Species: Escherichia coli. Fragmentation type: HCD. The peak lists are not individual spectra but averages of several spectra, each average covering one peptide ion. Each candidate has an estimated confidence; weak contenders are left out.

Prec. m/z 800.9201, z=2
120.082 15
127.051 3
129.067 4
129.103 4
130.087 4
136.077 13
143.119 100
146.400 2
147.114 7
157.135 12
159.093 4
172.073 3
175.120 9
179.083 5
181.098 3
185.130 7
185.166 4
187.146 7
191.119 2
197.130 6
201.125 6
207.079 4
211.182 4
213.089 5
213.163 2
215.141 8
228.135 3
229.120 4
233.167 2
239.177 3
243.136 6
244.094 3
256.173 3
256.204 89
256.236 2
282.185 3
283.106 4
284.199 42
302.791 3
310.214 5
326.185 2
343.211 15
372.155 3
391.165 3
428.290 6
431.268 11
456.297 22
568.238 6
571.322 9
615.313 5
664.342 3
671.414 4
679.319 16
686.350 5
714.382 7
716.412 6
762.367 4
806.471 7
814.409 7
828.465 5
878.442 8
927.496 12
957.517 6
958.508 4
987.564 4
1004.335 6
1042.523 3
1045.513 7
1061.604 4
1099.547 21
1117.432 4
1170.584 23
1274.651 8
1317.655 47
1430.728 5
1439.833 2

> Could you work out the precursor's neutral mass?
The calculation (m/z − 1.00728) × 2 returns 1599.826 Da.

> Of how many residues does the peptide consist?
The peptide has 14 residues.

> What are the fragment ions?
imm. F = 120.08, int(AG) = 129.07, a1 = 143.12, y1 = 175.12, int(DL-CO) = 201.13, int(DL) = 229.12, int(QD) = 244.09, a2 = 256.20, int(LPA) = 282.19, b2 = 284.20, y3-NH3 = 326.19, y3 = 343.21, int(FAGD) = 391.17, b3 = 431.27, y4 = 456.30, y5 = 571.32, y6 = 686.35, y7 = 814.41, y8 = 927.50, y9 = 1042.52, y10 = 1099.55, y11 = 1170.58, y12 = 1317.66, y13 = 1430.73

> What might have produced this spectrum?
(cam)-ILFAGDLQDDLPAR, probability 99%

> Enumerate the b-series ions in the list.
b2 and b3.

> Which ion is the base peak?
Identity of m/z 143.119: a1 - the first residue (I), charge 1+, minus CO.

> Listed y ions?
y1, y3, y4, y5, y6, y7, y8, y9, y10, y11, y12 and y13.

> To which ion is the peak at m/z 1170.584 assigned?
The ion at m/z 1170.584 is y11, corresponding to the last 11 residues (AGDLQDDLPAR), charge 1+.